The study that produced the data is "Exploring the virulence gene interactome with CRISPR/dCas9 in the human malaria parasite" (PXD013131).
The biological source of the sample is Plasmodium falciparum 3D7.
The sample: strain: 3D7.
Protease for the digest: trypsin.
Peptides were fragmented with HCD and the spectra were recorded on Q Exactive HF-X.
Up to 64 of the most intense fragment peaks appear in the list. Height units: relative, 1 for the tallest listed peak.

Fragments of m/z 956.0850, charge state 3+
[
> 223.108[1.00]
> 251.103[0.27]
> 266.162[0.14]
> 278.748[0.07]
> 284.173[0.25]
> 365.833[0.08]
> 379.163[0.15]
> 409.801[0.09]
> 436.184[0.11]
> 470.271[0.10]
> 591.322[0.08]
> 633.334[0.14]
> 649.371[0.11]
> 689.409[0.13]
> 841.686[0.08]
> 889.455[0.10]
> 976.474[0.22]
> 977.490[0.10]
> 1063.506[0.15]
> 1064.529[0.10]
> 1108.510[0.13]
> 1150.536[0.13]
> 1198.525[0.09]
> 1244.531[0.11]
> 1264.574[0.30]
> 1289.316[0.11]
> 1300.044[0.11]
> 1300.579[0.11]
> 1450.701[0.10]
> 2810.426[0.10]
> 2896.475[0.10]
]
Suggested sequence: SYQGSQDYDDKESVNSSSQQYSVHK, probability 0.99
Calculated monoisotopic mass: 2865.2325 Da; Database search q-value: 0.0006; Source protein: Glideosome-associated protein 40, putative (PF3D7_0515700, Q8I3V1); Precursor neutral mass: 2865.233 Da; Order not fixed by the main ion series: S1-Y2, S5-Q6, D7-E12, S13-V14, S22-V23, H24-K25
Interpreted peaks: a2+ (223.108); b2+ (251.103); y2-H2O+ (266.162); y2+ (284.173); b3+ (379.163); b4+ (436.184); y4+ (470.271); y5+ (633.334); y7+ (889.455); y8+ (976.474); y9+ (1063.506); y19++ (1108.510); y10+ (1150.536); y22++ (1244.531); y11+ (1264.574); y23-NH3++ (1300.044); y13+ (1450.701)